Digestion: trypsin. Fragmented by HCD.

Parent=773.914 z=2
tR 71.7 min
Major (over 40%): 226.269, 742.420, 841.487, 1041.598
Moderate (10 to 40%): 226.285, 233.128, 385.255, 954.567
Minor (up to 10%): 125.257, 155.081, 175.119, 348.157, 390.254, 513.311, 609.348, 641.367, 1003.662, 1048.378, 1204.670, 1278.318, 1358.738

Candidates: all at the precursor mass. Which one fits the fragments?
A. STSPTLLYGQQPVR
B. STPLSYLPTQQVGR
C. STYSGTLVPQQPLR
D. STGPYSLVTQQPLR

STGPYSLVTQQPLR, listed as D. In terms of matched b and y ions, the counts are 2 for A, 2 for B, 5 for C and 10 for D.

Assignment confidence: 0.99
Matched peaks: 175.119 y1 +R, 385.255 y3 +PL, 513.311 y4 +Q, 641.367 y5 +Q, 742.420 y6 +T, 841.487 y7 +V, 954.567 y8 +L, 1041.598 y9 +S, 1204.670 y10 +Y, 1358.738 y12 +GP, 155.081 internal-GP, 348.157 internal-PYS